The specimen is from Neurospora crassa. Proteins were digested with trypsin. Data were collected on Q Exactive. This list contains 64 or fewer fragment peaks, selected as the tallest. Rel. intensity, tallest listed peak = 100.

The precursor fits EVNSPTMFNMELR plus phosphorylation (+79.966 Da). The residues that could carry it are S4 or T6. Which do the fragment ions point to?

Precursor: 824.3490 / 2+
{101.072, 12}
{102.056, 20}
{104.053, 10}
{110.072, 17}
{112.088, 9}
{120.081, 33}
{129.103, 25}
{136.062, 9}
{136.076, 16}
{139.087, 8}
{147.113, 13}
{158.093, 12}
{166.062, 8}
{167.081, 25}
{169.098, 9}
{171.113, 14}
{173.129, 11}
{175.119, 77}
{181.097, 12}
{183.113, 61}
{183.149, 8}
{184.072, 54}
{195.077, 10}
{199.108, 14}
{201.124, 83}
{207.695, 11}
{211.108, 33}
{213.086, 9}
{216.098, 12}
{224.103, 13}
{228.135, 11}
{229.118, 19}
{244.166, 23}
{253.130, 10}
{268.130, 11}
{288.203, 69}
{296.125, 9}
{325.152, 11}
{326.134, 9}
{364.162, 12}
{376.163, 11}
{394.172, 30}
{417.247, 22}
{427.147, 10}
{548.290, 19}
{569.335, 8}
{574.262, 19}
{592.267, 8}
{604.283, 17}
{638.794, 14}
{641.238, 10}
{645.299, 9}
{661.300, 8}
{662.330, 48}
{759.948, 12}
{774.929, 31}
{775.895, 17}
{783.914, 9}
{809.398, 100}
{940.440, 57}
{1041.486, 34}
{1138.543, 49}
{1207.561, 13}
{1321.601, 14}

The modification is on S4: EVNS(ph)PTMFNMELR. Modification at S4 explains y8 at 1041.486 and y9 at 1138.543; modification at T6 does not.

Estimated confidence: very high, 99%
Peak identities: y1 175.12; y2 288.20; y3 417.25; y4 548.29; y5 662.33; y6 809.40; y7 940.44; y8 1041.49; y9 1138.54; b2 229.12; y1-NH3 158.09; y5-NH3 645.30; y10-H3PO4 1207.56; y10-H3PO4++ 604.28; y11-H3PO4 1321.60; y11-H3PO4++ 661.30; b2-H2O 211.11; b3-H2O 325.15; b3-NH3 326.13; a1 102.06; a2 201.12; internal PT-CO 171.11; internal PT-H2O 181.10; internal PT 199.11; imm M 104.05; imm R-NH3 112.09; imm F 120.08